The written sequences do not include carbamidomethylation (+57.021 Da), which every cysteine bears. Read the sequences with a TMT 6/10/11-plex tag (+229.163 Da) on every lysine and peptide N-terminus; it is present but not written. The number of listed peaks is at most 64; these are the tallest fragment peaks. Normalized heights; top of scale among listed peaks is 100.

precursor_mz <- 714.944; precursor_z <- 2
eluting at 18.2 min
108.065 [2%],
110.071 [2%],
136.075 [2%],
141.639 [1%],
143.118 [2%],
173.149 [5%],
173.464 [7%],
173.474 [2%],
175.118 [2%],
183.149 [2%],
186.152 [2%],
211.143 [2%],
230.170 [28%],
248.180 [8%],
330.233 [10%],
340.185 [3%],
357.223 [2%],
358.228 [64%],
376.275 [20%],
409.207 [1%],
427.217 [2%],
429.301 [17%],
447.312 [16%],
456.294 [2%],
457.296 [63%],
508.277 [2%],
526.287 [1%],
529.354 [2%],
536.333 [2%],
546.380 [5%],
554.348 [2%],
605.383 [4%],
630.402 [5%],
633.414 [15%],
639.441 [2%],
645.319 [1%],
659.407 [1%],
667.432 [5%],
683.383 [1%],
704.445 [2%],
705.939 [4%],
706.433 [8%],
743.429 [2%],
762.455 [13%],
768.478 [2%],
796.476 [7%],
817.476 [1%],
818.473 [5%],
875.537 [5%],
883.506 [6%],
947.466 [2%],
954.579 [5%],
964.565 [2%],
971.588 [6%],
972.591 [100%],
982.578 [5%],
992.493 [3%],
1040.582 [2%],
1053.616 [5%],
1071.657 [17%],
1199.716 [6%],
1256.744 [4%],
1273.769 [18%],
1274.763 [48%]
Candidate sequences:
  QVPIESVAK (99%)
Mods: only the fixed ones
Monoisotopic mass: 1427.8754 Da
Explained intensity: 74%
Bond coverage: 8 of 8
Protein: Short chain dehydrogenase-like protein (CTHT_0014840, G0S1U4)
Residues: 224-232
Organism: Chaetomium thermophilum
Fragment ions: 183.149 is PI-CO internal, 211.143 is PI internal, 230.170 is cleaved tag, 330.233 is a(1), 340.185 is PIE internal, 358.228 is b(1), 376.275 is y(1), 427.217 is PIES internal, 429.301 is a(2), 447.312 is y(2), 457.296 is b(2), 526.287 is PIESV internal, 529.354 is y(3)-NH3, 536.333 is y(8)(2+), 546.380 is y(3), 554.348 is b(3), 633.414 is y(4), 639.441 is a(4), 667.432 is b(4), 705.939 is precursor-H2O(2+), 706.433 is precursor-NH3(2+), 762.455 is y(5), 768.478 is a(5), 796.476 is b(5), 875.537 is y(6), 883.506 is b(6), 954.579 is y(7)-H2O, 964.565 is b(7)-H2O, 972.591 is y(7), 982.578 is b(7), 1053.616 is b(8), 1071.657 is y(8)

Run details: Organism of origin: Thermochaetoides thermophila. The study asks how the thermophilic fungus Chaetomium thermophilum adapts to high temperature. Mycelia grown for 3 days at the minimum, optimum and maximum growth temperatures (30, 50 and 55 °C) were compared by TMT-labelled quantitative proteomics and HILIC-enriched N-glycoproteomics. The sample: strain: CGMCC 3.17990; material: mycelium; medium: CCM medium; time: 3 days growth; temperature: 30, 50 and 55 °C mixed in one TMT set; fraction: 6. Protein cleavage by trypsin. The instrument was Q Exactive Plus, and the fragmentation method was HCD.